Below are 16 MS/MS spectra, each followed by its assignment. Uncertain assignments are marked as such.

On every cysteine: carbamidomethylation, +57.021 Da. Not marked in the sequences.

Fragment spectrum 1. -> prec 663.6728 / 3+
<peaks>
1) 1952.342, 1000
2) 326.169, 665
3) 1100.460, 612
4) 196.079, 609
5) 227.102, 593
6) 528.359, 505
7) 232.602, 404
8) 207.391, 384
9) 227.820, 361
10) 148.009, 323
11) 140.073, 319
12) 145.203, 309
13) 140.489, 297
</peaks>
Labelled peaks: 140.073 b1 | 227.102 b2 | 326.169 b3
Proposed sequence: (+42.01)-PSVPEGGGYEITDKRVSR, probability 60%

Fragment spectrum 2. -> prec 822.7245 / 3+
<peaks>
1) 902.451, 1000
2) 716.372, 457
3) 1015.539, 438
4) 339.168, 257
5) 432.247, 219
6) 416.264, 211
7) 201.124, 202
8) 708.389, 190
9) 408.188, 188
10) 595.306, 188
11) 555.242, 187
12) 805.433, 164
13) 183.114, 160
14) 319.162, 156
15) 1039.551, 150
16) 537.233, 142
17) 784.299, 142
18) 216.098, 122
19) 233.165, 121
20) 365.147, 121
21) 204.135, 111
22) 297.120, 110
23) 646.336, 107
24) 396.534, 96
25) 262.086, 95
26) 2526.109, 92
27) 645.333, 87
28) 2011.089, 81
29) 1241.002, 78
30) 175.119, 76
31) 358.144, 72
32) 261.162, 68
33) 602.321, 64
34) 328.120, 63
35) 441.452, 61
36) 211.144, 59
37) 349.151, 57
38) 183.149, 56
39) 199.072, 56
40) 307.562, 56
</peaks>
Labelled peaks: 175.119 y1 | 201.124 a2 | 216.098 int QS | 233.165 int FI-CO | 261.162 int FI | 262.086 int M(+15.99)N | 339.168 b3-H2O | 416.264 y3 | 555.242 b5-H2O | 645.333 y5 | 716.372 y6 | 902.451 y7 | 1015.539 y8
Proposed sequence: EVQSEFIEVM(+15.99)NEIWANDQIR, probability 90%
Mass error: -0.7 ppm; Matched intensity: 52%; From protein: Trifunctional enzyme subunit alpha, mitochondrial (Hadha, Q8BMS1); Residues: 67-86

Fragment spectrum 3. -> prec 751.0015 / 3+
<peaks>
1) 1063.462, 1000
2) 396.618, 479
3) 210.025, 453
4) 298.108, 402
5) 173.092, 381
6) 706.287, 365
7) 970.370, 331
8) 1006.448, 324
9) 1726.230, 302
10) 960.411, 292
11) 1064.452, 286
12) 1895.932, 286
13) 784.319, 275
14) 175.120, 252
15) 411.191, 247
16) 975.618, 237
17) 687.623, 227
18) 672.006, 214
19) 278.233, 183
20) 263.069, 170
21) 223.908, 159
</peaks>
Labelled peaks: 173.092 b2 | 175.120 y1 | 706.287 y5 | 784.319 y14-H2O^2+ | 1006.448 y9 | 1063.462 y10
Proposed sequence: TAIHTAAM(+15.99)DM(+15.99)LGGSGVENQCR, probability 90%
Mass error: -0.0 ppm; Matched intensity: 38%

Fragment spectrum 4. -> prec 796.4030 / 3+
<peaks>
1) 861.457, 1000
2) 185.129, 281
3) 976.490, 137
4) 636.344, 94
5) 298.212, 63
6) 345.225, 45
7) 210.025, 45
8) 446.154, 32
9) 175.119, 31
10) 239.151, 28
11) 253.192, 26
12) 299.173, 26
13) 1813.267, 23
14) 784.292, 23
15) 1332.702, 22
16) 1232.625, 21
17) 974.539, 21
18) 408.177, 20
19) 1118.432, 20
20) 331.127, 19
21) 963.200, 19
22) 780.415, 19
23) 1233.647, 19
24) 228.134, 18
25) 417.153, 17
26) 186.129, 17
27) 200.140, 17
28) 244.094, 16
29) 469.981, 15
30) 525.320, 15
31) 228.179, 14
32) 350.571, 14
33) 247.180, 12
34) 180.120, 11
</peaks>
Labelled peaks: 175.119 y1 | 185.129 b2 | 200.140 int QV-CO | 228.134 int QV | 244.094 int QD | 298.212 b3 | 299.173 int LAN | 331.127 int QDS | 345.225 y3 | 446.154 int QDSD | 636.344 y5 | 861.457 y7 | 976.490 y8 | 1232.625 y10
Proposed sequence: ALLANQDSDQVQKDPQYQGLR, probability 90%
Mass error: -0.2 ppm; Matched intensity: 82%; From protein: Serine--tRNA ligase, mitochondrial (Sars2, Q9JJL8); Residues: 119-139

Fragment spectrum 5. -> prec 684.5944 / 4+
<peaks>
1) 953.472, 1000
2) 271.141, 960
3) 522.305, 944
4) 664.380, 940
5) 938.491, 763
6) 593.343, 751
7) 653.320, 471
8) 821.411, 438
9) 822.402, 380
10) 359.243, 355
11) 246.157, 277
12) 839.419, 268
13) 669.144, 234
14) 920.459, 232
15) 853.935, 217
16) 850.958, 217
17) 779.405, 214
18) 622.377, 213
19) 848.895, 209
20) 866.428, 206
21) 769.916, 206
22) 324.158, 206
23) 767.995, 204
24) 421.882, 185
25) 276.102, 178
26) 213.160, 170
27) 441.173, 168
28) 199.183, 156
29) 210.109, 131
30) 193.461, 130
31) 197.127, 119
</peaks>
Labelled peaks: 197.127 b2 | 213.160 int VI | 246.157 y2 | 271.141 int VGN | 276.102 int M(+15.99)Q | 324.158 int PPE | 359.243 y3 | 522.305 y4 | 593.343 y5 | 653.320 int PPETID | 664.380 y6 | 779.405 y7 | 821.411 b8-H2O | 839.419 b8 | 938.491 b9 | 953.472 y9
Proposed sequence: VPPETIDSVIVGNVM(+15.99)QSSSDAAYLAR, probability 90%
Mass error: +0.0 ppm; Matched intensity: 72%; From protein: 3-ketoacyl-CoA thiolase, mitochondrial (Acaa2, Q8BWT1); Residues: 46-71

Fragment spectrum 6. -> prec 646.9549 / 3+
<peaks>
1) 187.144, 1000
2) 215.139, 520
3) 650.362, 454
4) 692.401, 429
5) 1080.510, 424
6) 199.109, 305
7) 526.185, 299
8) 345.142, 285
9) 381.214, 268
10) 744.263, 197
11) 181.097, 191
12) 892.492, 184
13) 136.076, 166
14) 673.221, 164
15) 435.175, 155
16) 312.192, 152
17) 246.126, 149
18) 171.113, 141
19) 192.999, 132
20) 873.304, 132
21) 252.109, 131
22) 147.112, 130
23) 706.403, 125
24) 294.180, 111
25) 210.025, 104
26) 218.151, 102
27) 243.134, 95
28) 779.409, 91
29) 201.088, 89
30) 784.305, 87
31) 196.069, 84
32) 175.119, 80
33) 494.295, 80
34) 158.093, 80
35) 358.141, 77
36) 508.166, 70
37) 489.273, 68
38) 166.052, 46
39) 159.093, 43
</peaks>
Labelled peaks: 136.076 immonium Y | 147.112 y1 | 218.151 y2 | 252.109 b2 | 294.180 int LTP-H2O | 312.192 int LTP | 381.214 y3 | 494.295 y4 | 508.166 b4-H2O | 526.185 b4 | 673.221 b5 | 692.401 y6 | 744.263 b6 | 873.304 b7
Proposed sequence: HNNCM(+15.99)AECLTPTIYAK, probability 99%
Mass error: -0.3 ppm; Matched intensity: 33%; From protein: Creatine kinase S-type, mitochondrial (Ckmt2, Q6P8J7); Residues: 60-75

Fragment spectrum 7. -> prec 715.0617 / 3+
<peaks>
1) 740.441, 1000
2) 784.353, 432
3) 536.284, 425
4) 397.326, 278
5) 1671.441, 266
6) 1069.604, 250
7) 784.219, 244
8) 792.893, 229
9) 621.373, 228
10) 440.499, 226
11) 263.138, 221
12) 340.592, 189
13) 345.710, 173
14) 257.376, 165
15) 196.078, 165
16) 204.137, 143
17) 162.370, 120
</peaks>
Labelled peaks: 204.137 y2 | 740.441 b7 | 1069.604 b10
Proposed sequence: GSVILRNVETNNSTVLIEGK, probability 60%; or GIHVEIPGAQAESLGPLQVAR picked at isotope +1, probability 15%

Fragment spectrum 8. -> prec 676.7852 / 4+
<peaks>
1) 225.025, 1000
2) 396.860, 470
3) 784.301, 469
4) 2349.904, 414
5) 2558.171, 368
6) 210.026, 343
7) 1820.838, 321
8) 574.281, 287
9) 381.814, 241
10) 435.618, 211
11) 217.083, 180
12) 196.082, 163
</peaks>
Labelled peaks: 217.083 b2 | 574.281 y9^2+ | 1820.838 y15
Proposed sequence: SEDM(+15.99)EFENWGSTQSSVEKFCYK, probability 60%

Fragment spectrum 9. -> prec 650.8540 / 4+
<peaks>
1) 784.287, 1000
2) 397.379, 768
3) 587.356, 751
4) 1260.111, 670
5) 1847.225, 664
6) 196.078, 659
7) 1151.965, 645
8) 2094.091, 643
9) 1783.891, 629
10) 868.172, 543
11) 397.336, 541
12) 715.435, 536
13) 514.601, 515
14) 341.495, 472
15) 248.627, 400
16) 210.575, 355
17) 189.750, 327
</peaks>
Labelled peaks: 587.356 y5 | 715.435 y6
Proposed sequence: LLVEHQGVSFLLAEM(+15.99)AMKVELAR, probability 40%; or LLVEHQGVSFLLAEMAM(+15.99)KVELAR, probability 20%

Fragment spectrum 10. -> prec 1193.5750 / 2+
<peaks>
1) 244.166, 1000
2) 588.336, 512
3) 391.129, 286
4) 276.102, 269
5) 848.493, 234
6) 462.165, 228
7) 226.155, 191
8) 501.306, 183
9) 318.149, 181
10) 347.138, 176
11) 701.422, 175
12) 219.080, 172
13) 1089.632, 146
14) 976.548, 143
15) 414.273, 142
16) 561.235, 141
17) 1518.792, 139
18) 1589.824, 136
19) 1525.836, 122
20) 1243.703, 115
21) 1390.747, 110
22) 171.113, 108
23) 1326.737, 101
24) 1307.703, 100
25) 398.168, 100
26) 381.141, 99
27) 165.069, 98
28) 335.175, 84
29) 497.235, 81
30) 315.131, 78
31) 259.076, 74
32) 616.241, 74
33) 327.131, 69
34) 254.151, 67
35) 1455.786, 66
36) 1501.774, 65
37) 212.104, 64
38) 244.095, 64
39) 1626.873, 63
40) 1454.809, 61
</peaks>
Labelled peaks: 226.155 y2-H2O | 244.166 y2 | 254.151 int GPV | 276.102 int GAM(+15.99) | 347.138 int AGAM(+15.99) | 391.129 int GAM(+15.99)D | 501.306 y4 | 561.235 b4 | 616.241 b11-NH3^2+
Proposed sequence: M(+15.99)PRCPAGAM(+15.99)DEGPVDLRTRPK, probability 60%

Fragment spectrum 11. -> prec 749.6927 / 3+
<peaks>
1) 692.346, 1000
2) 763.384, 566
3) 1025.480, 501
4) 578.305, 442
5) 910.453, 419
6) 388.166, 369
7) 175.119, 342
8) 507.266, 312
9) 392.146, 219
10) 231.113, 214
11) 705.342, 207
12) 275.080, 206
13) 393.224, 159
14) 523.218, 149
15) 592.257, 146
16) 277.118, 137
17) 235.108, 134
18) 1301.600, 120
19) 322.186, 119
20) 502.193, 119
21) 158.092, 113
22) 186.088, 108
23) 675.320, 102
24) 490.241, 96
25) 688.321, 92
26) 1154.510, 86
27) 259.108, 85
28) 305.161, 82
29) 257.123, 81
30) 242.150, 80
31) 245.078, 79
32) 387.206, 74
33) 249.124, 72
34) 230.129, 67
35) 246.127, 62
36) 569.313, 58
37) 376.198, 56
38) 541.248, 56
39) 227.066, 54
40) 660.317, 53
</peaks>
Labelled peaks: 158.092 y1-NH3 | 175.119 y1 | 186.088 int AN | 227.066 int ED-H2O | 242.150 int IQ | 245.078 int ED | 249.124 int FE-CO | 257.123 int ANA | 259.108 int FE-H2O | 275.080 int NC | 277.118 int FE | 305.161 y2-NH3 | 322.186 y2 | 376.198 y3-NH3 | 387.206 int CLI | 388.166 int INC | 392.146 int FED | 393.224 y3 | 490.241 y4-NH3 | 507.266 y4 | 578.305 y5 | 592.257 b5 | 675.320 y6-NH3 | 692.346 y6 | 705.342 b6 | 763.384 y7 | 910.453 y8 | 1025.480 y9 | 1301.600 y11
Proposed sequence: FGINCLIQFEDFANANAFR, probability 99%
Mass error: -0.7 ppm; Matched intensity: 85%; From protein: NADP-dependent malic enzyme, mitochondrial (Me3, Q8BMF3); Residues: 271-289

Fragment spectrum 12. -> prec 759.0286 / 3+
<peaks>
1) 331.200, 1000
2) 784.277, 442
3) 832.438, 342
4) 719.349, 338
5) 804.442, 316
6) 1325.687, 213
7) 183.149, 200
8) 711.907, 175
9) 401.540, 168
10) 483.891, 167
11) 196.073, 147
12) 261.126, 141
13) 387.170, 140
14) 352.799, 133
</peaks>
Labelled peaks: 261.126 int IM(+15.99) | 331.200 y3 | 719.349 b6 | 804.442 a7 | 832.438 b7
Proposed sequence: YREVNGLPIM(+15.99)ESNYFDPSK, probability 60%

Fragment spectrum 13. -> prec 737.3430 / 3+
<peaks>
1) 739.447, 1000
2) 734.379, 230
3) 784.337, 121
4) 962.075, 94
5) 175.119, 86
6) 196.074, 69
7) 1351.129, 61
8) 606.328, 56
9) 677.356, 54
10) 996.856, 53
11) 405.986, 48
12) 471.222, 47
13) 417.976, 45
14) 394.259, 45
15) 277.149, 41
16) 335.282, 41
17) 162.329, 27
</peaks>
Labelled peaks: 175.119 y1 | 606.328 y6 | 677.356 y7 | 734.379 y8
Proposed sequence: IGCFALSEPGNGSDAGAASTTAR, probability 60%

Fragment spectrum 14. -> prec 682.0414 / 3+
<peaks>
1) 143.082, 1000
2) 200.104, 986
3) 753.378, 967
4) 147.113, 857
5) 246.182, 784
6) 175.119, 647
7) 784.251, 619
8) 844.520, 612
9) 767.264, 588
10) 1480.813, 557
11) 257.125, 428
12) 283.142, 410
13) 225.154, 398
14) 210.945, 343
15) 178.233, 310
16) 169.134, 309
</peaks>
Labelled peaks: 143.082 b2 | 147.113 y1 | 200.104 b3 | 246.182 y2 | 257.125 int GAQ | 844.520 y8
Proposed sequence: AAGAQIQGM(+15.99)KEVLASDLVVK, probability 90%
Mass error: -0.5 ppm; Matched intensity: 48%

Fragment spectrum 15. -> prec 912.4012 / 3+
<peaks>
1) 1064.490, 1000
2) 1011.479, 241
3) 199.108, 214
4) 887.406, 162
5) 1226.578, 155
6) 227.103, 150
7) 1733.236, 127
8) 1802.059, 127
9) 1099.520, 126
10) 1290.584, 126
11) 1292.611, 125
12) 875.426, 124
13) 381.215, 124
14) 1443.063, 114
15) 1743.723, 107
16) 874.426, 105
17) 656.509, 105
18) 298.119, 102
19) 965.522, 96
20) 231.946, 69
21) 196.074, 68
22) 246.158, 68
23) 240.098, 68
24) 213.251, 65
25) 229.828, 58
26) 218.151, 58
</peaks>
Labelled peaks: 218.151 y2 | 381.215 y3 | 887.406 b7 | 1064.490 y9 | 1290.584 y11
Proposed sequence: QREPTM(+15.99)QWQEDPEPEDENVYAK, probability 60%

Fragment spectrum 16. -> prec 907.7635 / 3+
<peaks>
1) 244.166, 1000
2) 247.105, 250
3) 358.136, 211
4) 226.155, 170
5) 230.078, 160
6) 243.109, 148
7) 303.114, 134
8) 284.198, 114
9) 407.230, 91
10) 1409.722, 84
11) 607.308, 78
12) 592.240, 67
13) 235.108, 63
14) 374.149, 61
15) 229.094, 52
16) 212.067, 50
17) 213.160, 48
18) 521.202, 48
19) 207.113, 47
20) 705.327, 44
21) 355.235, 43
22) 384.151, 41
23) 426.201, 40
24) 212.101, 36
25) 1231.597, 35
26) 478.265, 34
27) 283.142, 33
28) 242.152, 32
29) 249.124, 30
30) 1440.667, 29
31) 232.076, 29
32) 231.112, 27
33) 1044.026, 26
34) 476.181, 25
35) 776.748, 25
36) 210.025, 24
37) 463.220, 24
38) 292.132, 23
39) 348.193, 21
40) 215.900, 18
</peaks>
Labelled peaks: 207.113 int YA-CO | 212.067 b3-H2O | 213.160 int LV | 226.155 y2-H2O | 230.078 b3 | 232.076 int AC | 235.108 int YA | 242.152 int VAA | 243.109 int GGQ | 244.166 y2 | 284.198 int ALV | 292.132 int QY | 303.114 int AAC | 348.193 int YAL | 355.235 int ALVA | 358.136 b4 | 374.149 int AACA | 407.230 y3 | 463.220 int VEAY | 478.265 y4 | 521.202 b5 | 592.240 b6 | 607.308 y5 | 705.327 b7 | 1231.597 y11 | 1409.722 y14-CH4SO
Proposed sequence: DGGQYALVAACAAGGQGHAM(+15.99)IVEAYPK, probability 90%
Mass error: -0.0 ppm; Matched intensity: 81%; From protein: Trifunctional enzyme subunit beta, mitochondrial (Hadhb, Q99JY0); Residues: 449-475

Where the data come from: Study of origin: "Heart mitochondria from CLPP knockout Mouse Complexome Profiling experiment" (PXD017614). Origin (species): Mus musculus. Peptides were generated by digestion with trypsin. The mass spectrometer was Q Exactive. Processing: isotope clusters collapsed and converted to charge 1; other peaks left as measured.